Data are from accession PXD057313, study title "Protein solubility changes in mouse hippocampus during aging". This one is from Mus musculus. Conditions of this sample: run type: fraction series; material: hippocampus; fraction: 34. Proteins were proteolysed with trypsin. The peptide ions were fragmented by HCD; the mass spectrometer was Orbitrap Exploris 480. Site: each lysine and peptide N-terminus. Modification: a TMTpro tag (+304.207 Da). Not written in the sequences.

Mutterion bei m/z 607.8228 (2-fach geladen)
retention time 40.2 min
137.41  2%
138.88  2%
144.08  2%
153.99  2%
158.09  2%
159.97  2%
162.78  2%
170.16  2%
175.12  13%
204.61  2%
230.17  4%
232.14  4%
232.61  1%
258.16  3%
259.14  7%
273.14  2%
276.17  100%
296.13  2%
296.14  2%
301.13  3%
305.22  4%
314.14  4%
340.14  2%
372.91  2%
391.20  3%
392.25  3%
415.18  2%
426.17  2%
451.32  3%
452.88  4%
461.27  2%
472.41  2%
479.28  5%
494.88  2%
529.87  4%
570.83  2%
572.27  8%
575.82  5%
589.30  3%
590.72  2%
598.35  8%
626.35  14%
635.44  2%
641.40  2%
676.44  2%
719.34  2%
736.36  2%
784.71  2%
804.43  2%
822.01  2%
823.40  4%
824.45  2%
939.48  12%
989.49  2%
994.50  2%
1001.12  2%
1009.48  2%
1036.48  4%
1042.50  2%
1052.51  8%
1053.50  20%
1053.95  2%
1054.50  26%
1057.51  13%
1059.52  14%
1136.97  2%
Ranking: {"SSFPTDTR": 0.99}
Formula: C46[13C]7H84N12[15N]2O18
Monoisotopic mass: 1213.6264 Da
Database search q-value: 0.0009
Neutral mass: 1213.631 Da
Fragment assignments: y(1) (175.12), y(2) (276.17), y(3) (391.20), y(5) (589.30), y(6) (736.36), y(7) (823.40), b(1) (392.25), b(2) (479.28), b(3) (626.35), b(5) (824.45), b(6) (939.48), y(1)-NH3 (158.09), y(2)-H2O (258.16), y(2)-NH3 (259.14), y(5)-NH3 (572.27), y(6)-NH3 (719.34), b(2)-H2O (461.27), a(3) (598.35), internal PTD-H2O (296.13), internal PTD (314.14), internal PTDT (415.18), cleaved tag (305.22)